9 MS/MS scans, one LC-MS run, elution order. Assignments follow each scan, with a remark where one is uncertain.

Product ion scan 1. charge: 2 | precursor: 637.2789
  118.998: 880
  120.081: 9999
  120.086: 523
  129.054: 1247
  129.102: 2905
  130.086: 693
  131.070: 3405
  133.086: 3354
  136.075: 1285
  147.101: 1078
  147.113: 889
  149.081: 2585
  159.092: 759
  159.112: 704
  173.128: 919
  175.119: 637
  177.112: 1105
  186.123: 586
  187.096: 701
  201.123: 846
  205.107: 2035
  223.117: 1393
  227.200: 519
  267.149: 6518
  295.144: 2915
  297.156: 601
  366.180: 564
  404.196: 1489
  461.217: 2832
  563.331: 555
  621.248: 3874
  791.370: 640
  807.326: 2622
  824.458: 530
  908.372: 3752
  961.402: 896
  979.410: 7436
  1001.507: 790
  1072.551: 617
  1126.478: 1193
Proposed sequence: FFATWC(+57.02)GPC(+57.02)K (99%)
Precursor mass error: +1.0 ppm
Organism: Drosophila melanogaster
Peaks accounted for: 120.081 Imm-F | 979.410 y8 | 267.149 a2 | 621.248 y5 | 908.372 y7 | 295.144 b2 | 129.102 y1-H2O | 461.217 y4 | 807.326 y6 | 404.196 y3 | 1126.478 y9 | 961.402 y8-H2O | 147.113 y1 | 159.092 Imm-W | 130.086 y1-NH3 | 366.180 b3

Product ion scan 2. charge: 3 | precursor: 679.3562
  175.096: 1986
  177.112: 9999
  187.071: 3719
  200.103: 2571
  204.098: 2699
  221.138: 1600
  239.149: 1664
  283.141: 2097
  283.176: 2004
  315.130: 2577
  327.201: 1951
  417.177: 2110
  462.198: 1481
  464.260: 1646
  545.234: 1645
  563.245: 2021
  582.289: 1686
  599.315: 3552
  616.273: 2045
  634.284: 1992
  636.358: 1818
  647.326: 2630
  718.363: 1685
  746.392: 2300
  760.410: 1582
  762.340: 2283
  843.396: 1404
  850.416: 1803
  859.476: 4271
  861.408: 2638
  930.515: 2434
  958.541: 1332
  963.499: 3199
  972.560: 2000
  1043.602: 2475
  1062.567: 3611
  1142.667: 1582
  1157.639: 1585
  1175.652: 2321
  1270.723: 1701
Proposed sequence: GAADFTAQVIVLNHPGQIAN (99%)
Precursor mass error: -0.9 ppm
Peaks accounted for: 187.071 y2-NH3 | 1062.567 y10 | 599.315 y6 | 963.499 y9 | 204.098 y2 | 861.408 b9 | 315.130 b4 | 200.103 b3 | 1175.652 y11 | 762.340 b8 | 283.141 int(PGQ) | 616.273 b7-H2O | 563.245 b6 | 634.284 b7 | 327.201 int(VLN) | 850.416 y8 | 582.289 y6-NH3 | 464.260 int(VLNH) | 545.234 b6-H2O | 462.198 b5 | 843.396 b9-H2O

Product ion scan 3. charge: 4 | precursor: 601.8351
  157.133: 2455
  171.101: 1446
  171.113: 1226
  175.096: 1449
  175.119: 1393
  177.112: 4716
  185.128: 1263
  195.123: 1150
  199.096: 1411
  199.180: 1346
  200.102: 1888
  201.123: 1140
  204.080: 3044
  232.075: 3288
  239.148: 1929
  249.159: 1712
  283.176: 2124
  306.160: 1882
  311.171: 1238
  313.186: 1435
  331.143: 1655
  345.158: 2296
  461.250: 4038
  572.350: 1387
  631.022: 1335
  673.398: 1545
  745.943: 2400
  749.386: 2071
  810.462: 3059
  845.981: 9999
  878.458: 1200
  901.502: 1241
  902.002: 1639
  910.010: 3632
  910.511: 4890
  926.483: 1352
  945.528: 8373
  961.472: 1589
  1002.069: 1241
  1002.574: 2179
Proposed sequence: GLC(+57.02)AIAQAESLRYK(+57.02)LTGGLAVR (65%)
Peaks accounted for: 845.981 y15++ | 945.528 y17++ | 910.511 y16++ isotope | 910.010 y16++ | 810.462 y14++ | 745.943 y13++ | 345.158 int(LC(+57.02)A) | 1002.574 y18++ isotope | 331.143 b3 | 902.002 y16-NH3++ isotope | 673.398 y7 | 313.186 int(IAQ) | 175.119 y1 | 572.350 y6 | 901.502 y16-NH3++ | 1002.069 y18++ | 171.113 b2

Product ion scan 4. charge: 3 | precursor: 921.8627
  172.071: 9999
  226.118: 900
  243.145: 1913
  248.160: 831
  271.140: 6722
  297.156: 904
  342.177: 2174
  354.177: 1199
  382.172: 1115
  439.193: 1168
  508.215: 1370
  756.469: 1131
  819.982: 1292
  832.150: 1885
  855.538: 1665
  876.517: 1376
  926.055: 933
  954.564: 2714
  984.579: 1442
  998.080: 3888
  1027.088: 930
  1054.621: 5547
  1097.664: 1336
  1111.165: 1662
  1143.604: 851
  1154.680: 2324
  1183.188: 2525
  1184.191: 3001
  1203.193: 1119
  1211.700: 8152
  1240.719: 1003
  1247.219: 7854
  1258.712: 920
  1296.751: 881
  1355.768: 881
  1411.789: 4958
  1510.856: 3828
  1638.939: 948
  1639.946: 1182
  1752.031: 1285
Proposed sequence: (+57.02)-GGVAGGSILSGVLKVGQEIEVRPGVVTK (70%)
Peaks accounted for: 172.071 b2 | 1211.700 y24++ | 1247.219 y25++ | 271.140 b3 | 1054.621 y20++ | 1411.789 y13 | 998.080 y19++ | 1510.856 y14 | 954.564 y18++ | 1183.188 y23++ | 1154.680 y22++ | 342.177 b4 | 243.145 a3 | 855.538 y8 | 1111.165 y21++ | 984.579 y9 | 876.517 y16++ | 1097.664 y10 | 819.982 y15++ | 1752.031 y16 | 1639.946 y15 isotope | 756.469 y7 | 1203.193 y24-NH3++ | 1638.939 y15 | 926.055 y17++ | 1258.712 b26++ | 1296.751 y26++ | 248.160 y2

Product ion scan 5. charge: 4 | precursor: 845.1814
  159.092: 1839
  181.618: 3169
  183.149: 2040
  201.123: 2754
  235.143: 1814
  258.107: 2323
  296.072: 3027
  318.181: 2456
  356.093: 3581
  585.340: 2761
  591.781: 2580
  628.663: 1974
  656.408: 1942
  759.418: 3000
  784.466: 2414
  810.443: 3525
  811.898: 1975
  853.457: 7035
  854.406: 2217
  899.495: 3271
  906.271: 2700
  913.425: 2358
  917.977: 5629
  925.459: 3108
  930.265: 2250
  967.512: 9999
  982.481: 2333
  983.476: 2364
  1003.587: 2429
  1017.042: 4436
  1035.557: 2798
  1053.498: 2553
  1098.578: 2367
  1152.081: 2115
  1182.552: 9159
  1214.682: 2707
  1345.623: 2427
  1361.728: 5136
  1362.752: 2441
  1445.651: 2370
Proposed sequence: PANINWASAGAEYVVESTGVFTTIDKASTHLK (90%)
Precursor mass error: +0.8 ppm
Organism: Drosophila melanogaster
Peaks accounted for: 967.512 y18++ | 1182.552 b12 | 853.457 y16++ | 917.977 y17++ | 1361.728 y12 | 1017.042 y19++ | 899.495 y8 | 925.459 b9 | 759.418 y14++ | 585.340 y5 | 1214.682 y11 | 1053.498 b11 | 1345.623 b13 | 784.466 y7 | 1098.578 y20++ | 983.476 b10 isotope | 982.481 b10 | 258.107 int(GAE) | 854.406 b8 | 159.092 Imm-W

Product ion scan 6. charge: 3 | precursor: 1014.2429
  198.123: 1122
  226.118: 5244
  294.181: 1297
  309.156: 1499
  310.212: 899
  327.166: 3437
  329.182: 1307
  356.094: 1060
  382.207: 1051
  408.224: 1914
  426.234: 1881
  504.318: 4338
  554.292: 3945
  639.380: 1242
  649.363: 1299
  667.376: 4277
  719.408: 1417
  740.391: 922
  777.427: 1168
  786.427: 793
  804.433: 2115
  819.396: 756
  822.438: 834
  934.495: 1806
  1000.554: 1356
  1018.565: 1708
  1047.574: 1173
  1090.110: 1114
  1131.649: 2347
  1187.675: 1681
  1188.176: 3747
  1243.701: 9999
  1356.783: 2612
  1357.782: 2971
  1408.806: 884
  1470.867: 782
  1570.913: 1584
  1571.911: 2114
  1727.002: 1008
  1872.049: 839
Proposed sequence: PQTVQIPVIGGHSGVTILPVLSQSQPLFK (99%)
Precursor mass error: -1.7 ppm
Organism: Drosophila melanogaster
Peaks accounted for: 1243.701 y11 | 226.118 b2 | 504.318 y4 | 667.376 b6 | 554.292 b5 | 1188.176 y23++ isotope | 327.166 b3 | 1357.782 y26++ | 1356.783 y12 | 1571.911 y14 isotope | 408.224 b4-H2O | 426.234 b4 | 934.495 y8 | 1187.675 y23++ | 1570.913 y14 | 309.156 b3-H2O | 719.408 y6 | 329.182 int(QTV) | 649.363 b6-H2O | 294.181 y2 | 639.380 a6 | 1047.574 y9 | 777.427 b16-H2O++ | 198.123 a2 | 1727.002 y16 | 310.212 int(IPV) | 786.427 b16++

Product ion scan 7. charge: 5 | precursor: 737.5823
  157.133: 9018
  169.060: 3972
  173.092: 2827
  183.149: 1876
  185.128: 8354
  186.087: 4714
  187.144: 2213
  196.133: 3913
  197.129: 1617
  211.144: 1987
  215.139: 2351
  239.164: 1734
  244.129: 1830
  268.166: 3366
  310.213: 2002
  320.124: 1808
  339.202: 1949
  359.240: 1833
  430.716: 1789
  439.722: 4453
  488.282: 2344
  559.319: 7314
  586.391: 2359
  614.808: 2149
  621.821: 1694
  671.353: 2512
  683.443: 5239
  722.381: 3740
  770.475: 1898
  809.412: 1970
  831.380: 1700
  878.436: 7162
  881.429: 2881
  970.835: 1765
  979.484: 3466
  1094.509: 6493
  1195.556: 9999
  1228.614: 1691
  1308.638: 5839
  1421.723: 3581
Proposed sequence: LALTAAEFLAYQC(+57.02)EKHVLVILTDM(+57.02)SSYAEALR (15%); alternatively LALTAAEFLAYQC(+57.02)EKH(+57.02)VLVILTDMSSYAEALR (10%); alternatively LALTAAEFLAYQC(+57.02)EK(+57.02)HVLVILTDMSSYAEALR (5%)
Peaks accounted for for the leading candidate: 157.133 a2 | 185.128 b2 | 559.319 y5 | 878.436 y8-H2O | 439.722 y8-H2O++ | 722.381 y6 | 488.282 y4 | 809.412 y7 | 359.240 y3 | 244.129 int(TAA)

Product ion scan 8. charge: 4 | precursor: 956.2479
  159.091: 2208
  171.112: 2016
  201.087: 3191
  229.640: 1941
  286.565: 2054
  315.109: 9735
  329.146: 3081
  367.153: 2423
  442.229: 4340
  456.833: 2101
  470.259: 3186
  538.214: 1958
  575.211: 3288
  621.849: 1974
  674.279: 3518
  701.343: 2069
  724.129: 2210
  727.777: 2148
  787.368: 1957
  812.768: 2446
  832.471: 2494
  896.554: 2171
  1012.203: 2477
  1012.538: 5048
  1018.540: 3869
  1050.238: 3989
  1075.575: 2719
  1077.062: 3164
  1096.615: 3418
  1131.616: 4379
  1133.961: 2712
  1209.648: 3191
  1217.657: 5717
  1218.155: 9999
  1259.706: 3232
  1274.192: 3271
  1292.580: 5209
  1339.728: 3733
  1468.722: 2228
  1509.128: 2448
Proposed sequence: LGEC(+57.02)DVIEQVMIGEDTLLRFSGVKLGEAC(+57.02)TIVIR as its M+1 isotope (90%)
Organism: Drosophila melanogaster
Peaks accounted for: 1218.155 y22++ isotope | 1217.657 y22++ | 1012.538 y27+++ isotope | 1131.616 y10 | 1018.540 y9 | 1339.728 y24++ | 674.279 b6 | 575.211 b5 | 1274.192 y23++ | 1259.706 y11 | 470.259 int(VIEQ) | 832.471 y7 | 1012.203 y27+++ | 171.112 b2 | 621.849 y11-NH3++ | 787.368 b7

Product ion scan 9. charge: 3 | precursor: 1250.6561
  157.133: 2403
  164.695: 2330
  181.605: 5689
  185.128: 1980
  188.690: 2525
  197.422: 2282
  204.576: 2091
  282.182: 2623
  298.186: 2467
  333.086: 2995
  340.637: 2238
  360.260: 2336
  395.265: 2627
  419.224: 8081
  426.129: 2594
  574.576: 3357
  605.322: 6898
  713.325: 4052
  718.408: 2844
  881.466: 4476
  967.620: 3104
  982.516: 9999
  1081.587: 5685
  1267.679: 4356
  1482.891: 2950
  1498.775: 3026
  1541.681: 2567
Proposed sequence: ALAGC(+57.02)DLLTISPALLKELENETESVVTYLSVSNAK as its M+1 isotope (55%); alternatively ALAGC(+57.02)DLLTISPALLKELEN(+0.98)ETESVVTYLSVSNAK (5%)
Peaks accounted for for the leading candidate: 982.516 y9 | 419.224 y4 | 605.322 y6 | 1081.587 y10 | 881.466 y8 | 1267.679 y12 | 333.086 int(GC(+57.02)D) | 718.408 y7 | 395.265 int(PALL) | 282.182 int(PAL) | 157.133 a2 | 185.128 b2

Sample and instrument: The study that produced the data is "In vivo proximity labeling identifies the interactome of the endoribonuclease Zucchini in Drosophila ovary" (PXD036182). The sample was obtained from Drosophila melanogaster. Recorded for this sample: material: ovary; extract: streptavidin-enriched biotinylated peptides. Digest: trypsin. Note that the data were acquired on Orbitrap Eclipse with HCD fragmentation.